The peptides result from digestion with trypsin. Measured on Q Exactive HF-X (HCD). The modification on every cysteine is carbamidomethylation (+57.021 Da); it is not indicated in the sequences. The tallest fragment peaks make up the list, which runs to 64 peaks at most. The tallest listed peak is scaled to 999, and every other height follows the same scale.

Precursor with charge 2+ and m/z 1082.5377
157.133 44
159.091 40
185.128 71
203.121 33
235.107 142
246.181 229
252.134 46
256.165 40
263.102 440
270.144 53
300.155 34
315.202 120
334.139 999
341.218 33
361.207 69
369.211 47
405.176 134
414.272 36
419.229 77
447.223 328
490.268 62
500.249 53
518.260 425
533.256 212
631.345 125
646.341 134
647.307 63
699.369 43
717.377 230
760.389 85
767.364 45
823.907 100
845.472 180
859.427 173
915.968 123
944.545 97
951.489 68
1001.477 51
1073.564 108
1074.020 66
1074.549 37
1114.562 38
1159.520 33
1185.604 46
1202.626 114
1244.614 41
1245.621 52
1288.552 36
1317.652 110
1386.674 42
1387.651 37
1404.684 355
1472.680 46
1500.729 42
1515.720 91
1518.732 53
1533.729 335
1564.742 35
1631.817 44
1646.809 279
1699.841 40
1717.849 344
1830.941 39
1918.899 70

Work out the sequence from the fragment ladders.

A precursor at m/z 1082.5377 with charge 2+ means a neutral mass of 2163.061 Da.

In the y series, reading runs from the C-terminus and begins at water plus a proton (19.018):
y2 246.181: +227.163 = tentatively K + V, order unknown
y3 361.207: +115.026 = D
y5 533.256: +172.049 = tentatively D + G, order unknown
y6 646.341: +113.085 = L/I
y7 717.377: +71.036 = A
y8 845.472: +128.095 = K
y9 944.545: +99.073 = V
y11 1202.626: +258.081 = maybe E + E
y12 1317.652: +115.026 = D
y13 1404.684: +87.032 = S
y14 1533.729: +129.045 = E
y15 1646.809: +113.080 = L/I
y16 1717.849: +71.040 = A
y17 1830.941: +113.092 = L/I
Last y ion to whole peptide (MH+): 333.13 = tentatively M(+15.99) + W, order unknown

Reading from the N-terminal end, the b series starts at a proton (1.007):
b2 263.102: +262.095 = tentatively D + F, or M + M, order unknown
b3 334.139: +71.037 = A
b4 447.223: +113.084 = L/I
b5 518.260: +71.037 = A
b6 631.345: +113.085 = L/I
b7 760.389: +129.044 = E
b? 1518.732: +758.343 = an unresolved gap
b? 1631.817: +113.085 = L/I
b? 1918.899: +287.082 = an unresolved gap
Step from the final b ion to the whole peptide (MH+ - H2O): 227.16 = tentatively K + V, order unknown

Together the steps give [262.095 Da]ALALESD[258.081 Da]VKAL[172.049 Da]D[227.163 Da], with each open stretch written as its mass. Read L as L or I.

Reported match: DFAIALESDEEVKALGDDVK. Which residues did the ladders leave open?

262.095: DF, 262.095 by calculation
258.081: EE, 258.085 by calculation
172.049: GD, 172.048 by calculation
227.163: VK, 227.163 by calculation
Peptide mass: 2163.058 Da (calculated).

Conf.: very high, 99%
Peak assignments:
246.181,y(2)
361.207,y(3)
533.256,y(5)
646.341,y(6)
717.377,y(7)
845.472,y(8)
944.545,y(9)
1202.626,y(11)
1317.652,y(12)
1404.684,y(13)
1533.729,y(14)
767.364,y(14)++
1646.809,y(15)
823.907,y(15)++
1717.849,y(16)
859.427,y(16)++
1830.941,y(17)
915.968,y(17)++
951.489,y(18)++
263.102,b(2)
334.139,b(3)
447.223,b(4)
518.260,b(5)
631.345,b(6)
760.389,b(7)
1518.732,b(14)
1631.817,b(15)
1918.899,b(18)
699.369,y(7)-H2O
1185.604,y(11)-NH3
1386.674,y(13)-H2O
1387.651,y(13)-NH3
1515.720,y(14)-H2O
1699.841,y(16)-H2O
500.249,b(5)-H2O
1500.729,b(14)-H2O
235.107,a(2)
419.229,a(4)
490.268,a(5)
1074.020,precursor-NH3++
157.133,int. AI-CO
185.128,int. AI
256.165,int. AIA